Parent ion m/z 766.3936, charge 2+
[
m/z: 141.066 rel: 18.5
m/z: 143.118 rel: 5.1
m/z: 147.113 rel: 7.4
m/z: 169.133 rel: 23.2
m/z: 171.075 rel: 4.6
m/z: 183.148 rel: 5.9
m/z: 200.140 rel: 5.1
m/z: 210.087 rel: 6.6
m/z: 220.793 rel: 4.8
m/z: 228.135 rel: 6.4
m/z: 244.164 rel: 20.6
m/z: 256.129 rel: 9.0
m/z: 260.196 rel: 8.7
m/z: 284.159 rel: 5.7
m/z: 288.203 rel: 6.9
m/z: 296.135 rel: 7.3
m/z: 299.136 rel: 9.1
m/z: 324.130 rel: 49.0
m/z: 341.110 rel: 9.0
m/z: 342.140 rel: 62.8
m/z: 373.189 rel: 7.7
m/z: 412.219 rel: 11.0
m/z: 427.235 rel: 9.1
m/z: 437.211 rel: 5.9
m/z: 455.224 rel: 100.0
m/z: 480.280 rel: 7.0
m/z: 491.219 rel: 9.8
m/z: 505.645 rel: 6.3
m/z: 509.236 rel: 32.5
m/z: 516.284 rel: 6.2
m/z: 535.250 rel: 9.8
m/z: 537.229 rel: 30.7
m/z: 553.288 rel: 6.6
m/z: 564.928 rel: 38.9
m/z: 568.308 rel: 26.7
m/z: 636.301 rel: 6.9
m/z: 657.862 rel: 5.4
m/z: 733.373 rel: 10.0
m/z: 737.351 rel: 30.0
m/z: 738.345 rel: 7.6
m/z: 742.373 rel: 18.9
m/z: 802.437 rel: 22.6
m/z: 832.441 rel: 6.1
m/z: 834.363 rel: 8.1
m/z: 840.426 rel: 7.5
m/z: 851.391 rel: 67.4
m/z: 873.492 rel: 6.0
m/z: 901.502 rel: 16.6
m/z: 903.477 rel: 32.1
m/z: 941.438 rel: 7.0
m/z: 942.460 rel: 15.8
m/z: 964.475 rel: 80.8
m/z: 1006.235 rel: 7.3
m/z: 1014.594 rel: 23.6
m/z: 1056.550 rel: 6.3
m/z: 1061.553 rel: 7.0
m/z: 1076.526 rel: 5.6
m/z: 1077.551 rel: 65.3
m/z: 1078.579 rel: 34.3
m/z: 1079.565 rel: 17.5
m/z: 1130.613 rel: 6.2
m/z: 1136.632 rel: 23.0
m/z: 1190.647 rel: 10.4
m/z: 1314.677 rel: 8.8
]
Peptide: [+43.0058]-PSNLLLNTTC[+57.0215]DLK (confidence 50%); or [+43.0058]-PSNLLINTTC[+57.0215]DLK (confidence 50%)
Peak annotations (first sequence): 455.224 (b4), 964.475 (y8), 851.391 (y7), 1077.551 (y9), 342.140 (b3), 324.130 (b3-H2O), 737.351 (y6), 568.308 (b5), 141.066 (b1), 1190.647 (y10), 535.250 (y4), 260.196 (y2), 834.363 (y7-NH3), 147.113 (y1), 636.301 (y5), 210.087 (b2-H2O), 228.135 (NL internal), 437.211 (b4-H2O), 200.140 (NL-CO internal)

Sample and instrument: Origin (species): Homo sapiens. Digested with trypsin. Peptide fragmentation: HCD.